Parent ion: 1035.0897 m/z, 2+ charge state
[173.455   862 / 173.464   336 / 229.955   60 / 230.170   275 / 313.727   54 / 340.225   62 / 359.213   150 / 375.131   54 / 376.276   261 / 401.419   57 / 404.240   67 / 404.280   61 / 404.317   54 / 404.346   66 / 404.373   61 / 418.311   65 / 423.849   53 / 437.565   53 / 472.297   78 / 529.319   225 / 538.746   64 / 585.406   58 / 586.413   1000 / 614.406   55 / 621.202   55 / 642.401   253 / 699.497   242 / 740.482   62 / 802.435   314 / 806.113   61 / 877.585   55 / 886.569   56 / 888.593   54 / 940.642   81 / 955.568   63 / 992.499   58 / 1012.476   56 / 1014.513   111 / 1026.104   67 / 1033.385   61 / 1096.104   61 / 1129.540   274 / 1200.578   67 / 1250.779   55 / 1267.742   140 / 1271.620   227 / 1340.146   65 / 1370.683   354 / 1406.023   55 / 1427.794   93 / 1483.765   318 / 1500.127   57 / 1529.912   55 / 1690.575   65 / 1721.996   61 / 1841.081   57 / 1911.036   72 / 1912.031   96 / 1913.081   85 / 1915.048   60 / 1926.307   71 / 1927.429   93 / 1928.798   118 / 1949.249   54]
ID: [TMT6plex]-ELGIC[Carbamidomethyl]PDDAAVIPIK[TMT6plex] (99%)
Mods: a TMT 6/10/11-plex tag on the N-terminus, carbamidomethylation on C5 and a TMT 6/10/11-plex tag on K15 | Chemical formula: C87[13C]8H159N19[15N]2O27S | Error: +0.2 ppm | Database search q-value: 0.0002 | Protein: Prolactin-inducible protein (PIP, P12273) | Order not shown by the fragments: P6-D7, P13-I14
Assignments: 586.413 (y3); 1370.683 (b11); 1483.765 (b12); 802.435 (b5); 230.170 (cleaved tag); 1129.540 (b8); 376.276 (y1); 642.401 (b4); 699.497 (y4); 1271.620 (b10); 529.319 (b3); 359.213 (b1); 1267.742 (y10); 1014.513 (b7); 940.642 (y7); 472.297 (b2); 1200.578 (b9); 614.406 (a4)

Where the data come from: Sample: Homo sapiens. Conditions of this sample: material: sperm from semen; clinical group: normal. Protease for the digest: trypsin. Run on Orbitrap Fusion, fragmented with HCD.